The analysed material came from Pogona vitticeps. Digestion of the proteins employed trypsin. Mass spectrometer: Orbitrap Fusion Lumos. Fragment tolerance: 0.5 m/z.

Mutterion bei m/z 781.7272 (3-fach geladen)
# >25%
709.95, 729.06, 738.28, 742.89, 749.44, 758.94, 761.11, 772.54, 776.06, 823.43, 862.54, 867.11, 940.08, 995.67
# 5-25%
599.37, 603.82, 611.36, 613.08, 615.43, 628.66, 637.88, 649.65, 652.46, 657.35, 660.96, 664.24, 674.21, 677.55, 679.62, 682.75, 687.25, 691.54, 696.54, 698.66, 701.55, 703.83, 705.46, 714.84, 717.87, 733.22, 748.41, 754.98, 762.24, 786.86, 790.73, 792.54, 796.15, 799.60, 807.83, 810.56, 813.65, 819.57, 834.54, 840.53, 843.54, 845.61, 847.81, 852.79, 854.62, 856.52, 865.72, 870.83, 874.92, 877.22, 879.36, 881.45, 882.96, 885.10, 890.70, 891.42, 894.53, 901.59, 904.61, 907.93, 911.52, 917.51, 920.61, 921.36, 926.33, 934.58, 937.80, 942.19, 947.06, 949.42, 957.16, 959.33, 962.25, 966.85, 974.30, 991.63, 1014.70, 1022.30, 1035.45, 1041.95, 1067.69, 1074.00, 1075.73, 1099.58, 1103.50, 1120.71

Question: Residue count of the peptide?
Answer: 22 residues long.

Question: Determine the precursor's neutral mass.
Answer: 2342.160 Da, from (m/z − 1.00728) × 3.

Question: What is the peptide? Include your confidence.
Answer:
* TDHGAEIVYKSPTVSGDASPRR	99%

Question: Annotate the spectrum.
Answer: y20+++ 709.95 | y14++ 761.11 | parent-H2O+++ 776.06 | y15++ 810.56 | b8 823.43 | y16++ 867.11 | y19++ 995.67

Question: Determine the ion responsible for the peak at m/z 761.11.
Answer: That's y14++ at m/z 761.11, in other words the last 14 residues (YKSPTVSGDASPRR), charge 2+.

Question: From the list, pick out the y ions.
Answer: y14, y15, y16, y19 and y20.

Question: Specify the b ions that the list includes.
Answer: b8.